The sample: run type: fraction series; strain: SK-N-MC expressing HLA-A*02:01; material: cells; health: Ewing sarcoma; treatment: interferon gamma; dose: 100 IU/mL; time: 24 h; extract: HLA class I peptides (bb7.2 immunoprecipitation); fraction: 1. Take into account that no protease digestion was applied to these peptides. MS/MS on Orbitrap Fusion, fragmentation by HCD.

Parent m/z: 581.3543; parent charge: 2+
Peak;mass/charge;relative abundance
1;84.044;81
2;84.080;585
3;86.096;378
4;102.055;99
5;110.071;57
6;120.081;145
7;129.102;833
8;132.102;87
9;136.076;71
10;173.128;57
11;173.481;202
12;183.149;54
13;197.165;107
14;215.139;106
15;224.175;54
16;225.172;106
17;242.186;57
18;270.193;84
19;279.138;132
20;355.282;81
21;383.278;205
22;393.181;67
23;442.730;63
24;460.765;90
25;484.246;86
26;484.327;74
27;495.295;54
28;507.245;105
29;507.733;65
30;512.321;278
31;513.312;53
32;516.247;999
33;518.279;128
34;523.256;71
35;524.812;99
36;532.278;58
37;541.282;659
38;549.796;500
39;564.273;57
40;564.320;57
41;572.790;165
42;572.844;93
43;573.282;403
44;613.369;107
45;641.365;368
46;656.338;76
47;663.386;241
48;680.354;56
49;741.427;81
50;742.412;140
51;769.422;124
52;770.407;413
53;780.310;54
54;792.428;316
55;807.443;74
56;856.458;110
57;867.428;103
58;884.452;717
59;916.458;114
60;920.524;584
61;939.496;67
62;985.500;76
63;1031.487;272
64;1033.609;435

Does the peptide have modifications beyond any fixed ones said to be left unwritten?
None to report.

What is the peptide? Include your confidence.
KLKEVREFL
Conf.: almost certain, 99%

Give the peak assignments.
y1 (132.102) | y4 (564.320) | y5 (663.386) | y6 (792.428) | y7 (920.524) | y7^2+ (460.765) | y8 (1033.609) | b2 (242.186) | b2-H2O (224.175) | prec-NH3^2+ (572.844) | immonium E-H2O (84.044) | immonium K-NH3 (84.080) | immonium L/I (86.096) | immonium E (102.055) | immonium F (120.081)
Likely also present: RLIEEENM[Oxidation]L, 2+, precursor 581.79. Ions: b2 (270.193) | y2 (279.138) | b3 (383.278) | y3 (393.181) | b4 (512.321) | b5 (641.365) | b6 (770.407) | y6 (780.310) | b7 (884.452) | b8 (1031.487)